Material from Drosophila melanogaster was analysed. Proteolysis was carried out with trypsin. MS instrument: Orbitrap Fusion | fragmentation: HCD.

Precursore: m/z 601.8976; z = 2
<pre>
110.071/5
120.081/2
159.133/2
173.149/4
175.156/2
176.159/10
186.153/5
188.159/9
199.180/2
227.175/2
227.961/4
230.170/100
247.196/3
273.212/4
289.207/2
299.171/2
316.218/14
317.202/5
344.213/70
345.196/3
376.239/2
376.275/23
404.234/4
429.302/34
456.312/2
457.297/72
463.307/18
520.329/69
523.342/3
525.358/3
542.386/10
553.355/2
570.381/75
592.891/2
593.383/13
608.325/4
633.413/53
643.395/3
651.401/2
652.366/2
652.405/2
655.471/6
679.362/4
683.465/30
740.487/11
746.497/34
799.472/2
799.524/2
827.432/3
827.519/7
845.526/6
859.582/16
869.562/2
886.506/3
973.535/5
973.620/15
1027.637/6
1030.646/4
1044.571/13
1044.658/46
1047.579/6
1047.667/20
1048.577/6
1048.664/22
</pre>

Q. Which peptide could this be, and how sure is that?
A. (+229.16)-NLLIGSK(+229.16)
Conf.: very strong

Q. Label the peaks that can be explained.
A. 230.170 (whole tag), 570.381 (b(3)+), 457.297 (b(2)+), 344.213 (b(1)+), 520.329 (y(3)+), 633.413 (y(4)+), 429.302 (a(2)+), 746.497 (y(5)+), 683.465 (b(4)+), 376.275 (y(1)+), 463.307 (y(2)+), 859.582 (y(6)+), 316.218 (a(1)+), 593.383 (prec-NH3++), 740.487 (b(5)+), 542.386 (a(3)+), 827.519 (b(6)+), 655.471 (a(4)+), 592.891 (prec-H2O++), 799.524 (a(6)+), 227.175 (internal LL), 199.180 (internal LL-CO), 553.355 (b(3)-NH3+)

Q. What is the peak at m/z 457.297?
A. The peak at m/z 457.297 is the ion b(2)+, which here means the first 2 residues (NL), charge 1+.

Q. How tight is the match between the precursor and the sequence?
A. theoretical_mz=601.8973; error=+0.5 ppm.

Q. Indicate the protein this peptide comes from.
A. Large ribosomal subunit protein eL28 (RpL28, Q9VZS5), residues 99 to 105 (other genes whose proteins hold it: 1).